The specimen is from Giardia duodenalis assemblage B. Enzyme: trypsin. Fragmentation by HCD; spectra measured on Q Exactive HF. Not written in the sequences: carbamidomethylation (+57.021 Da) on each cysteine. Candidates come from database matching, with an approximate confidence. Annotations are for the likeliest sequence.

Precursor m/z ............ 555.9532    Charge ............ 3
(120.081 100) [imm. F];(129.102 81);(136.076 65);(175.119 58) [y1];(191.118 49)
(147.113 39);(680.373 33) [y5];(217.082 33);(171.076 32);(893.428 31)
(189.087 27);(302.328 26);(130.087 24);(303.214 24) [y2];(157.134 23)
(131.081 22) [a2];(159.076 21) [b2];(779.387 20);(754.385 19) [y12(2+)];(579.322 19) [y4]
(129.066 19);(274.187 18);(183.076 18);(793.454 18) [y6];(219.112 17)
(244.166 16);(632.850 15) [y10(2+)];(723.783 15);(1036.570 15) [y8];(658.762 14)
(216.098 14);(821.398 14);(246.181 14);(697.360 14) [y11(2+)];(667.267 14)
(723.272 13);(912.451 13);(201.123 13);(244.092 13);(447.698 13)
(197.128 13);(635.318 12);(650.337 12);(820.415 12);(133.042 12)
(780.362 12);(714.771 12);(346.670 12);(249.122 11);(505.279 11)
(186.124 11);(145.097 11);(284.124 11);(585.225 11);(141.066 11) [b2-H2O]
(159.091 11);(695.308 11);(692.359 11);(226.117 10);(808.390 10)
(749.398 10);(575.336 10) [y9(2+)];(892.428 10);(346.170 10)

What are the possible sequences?
GTNEDIDKLTFEKR (0.99)